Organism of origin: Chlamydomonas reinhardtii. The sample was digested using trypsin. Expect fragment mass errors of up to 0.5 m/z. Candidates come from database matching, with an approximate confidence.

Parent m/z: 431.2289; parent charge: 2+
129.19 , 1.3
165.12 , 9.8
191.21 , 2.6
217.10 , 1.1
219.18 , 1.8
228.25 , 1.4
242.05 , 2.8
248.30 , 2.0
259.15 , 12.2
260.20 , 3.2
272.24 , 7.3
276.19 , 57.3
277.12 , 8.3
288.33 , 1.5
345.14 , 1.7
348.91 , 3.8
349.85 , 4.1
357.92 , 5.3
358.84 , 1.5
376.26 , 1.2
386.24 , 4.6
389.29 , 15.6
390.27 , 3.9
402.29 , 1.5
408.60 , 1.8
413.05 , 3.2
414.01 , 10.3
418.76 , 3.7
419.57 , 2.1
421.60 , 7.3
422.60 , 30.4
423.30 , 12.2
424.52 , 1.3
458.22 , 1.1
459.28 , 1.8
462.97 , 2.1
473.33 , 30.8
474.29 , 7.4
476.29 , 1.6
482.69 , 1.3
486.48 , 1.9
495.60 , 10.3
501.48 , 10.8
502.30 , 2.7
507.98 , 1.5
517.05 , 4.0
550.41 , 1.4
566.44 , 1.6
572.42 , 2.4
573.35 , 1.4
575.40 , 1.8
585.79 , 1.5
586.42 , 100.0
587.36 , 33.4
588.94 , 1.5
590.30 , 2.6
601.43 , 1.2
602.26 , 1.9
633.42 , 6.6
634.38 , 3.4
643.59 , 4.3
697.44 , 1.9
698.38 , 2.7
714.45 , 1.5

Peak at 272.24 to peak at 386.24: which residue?
The spacing of 114.00 matches asparagine (N), whose residue mass is 114.04.

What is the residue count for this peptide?
7 amino acid residues.

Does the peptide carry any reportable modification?
No reportable modification.

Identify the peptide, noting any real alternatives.
FQLSNPR (98%)

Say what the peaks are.
ion	m/z
b2-NH3	259.15
y2	272.24
b2	276.19
y6++	357.92
y3	386.24
b3	389.29
b3 M+1	390.27
prec-H2O++	422.60
y4	473.33
y4 M+1	474.29
b5-H2O	572.42
y5	586.42
y5 M+1	587.36
b5	590.30

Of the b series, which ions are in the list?
b2, b3 and b5.

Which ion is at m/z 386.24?
m/z 386.24 is y3: the last 3 residues (NPR), charge 1+.